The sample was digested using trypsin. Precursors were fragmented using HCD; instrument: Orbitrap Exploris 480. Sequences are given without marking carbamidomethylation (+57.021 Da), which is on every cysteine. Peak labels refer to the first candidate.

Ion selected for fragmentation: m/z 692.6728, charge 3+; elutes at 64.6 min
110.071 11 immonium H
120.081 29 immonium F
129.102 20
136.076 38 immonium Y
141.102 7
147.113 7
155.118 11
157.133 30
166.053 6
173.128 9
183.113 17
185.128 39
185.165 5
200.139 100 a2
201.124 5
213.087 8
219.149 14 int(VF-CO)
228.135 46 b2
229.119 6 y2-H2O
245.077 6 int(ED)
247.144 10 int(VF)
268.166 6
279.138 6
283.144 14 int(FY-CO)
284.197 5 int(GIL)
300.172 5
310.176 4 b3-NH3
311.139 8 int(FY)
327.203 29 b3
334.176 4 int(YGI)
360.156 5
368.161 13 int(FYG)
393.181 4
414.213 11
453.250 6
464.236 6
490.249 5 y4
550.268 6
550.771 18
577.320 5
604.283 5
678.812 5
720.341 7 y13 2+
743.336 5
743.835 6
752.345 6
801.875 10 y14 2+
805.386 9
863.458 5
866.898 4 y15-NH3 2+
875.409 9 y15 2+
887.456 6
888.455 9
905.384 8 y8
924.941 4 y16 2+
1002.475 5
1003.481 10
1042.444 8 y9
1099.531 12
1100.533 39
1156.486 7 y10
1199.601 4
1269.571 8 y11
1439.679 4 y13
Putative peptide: NLVFYGILNHGEDNKDEV
Match probability: 0.99
Theoretical neutral mass: 2074.9960 Da
Error: +0.3 ppm
Intensity explained: 53%
Bond coverage: 9 of 17
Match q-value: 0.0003
Precursor neutral mass: 2074.997 Da
Stretches of unproven order: N1-L2, G6-I7, G11-N14, K15-V18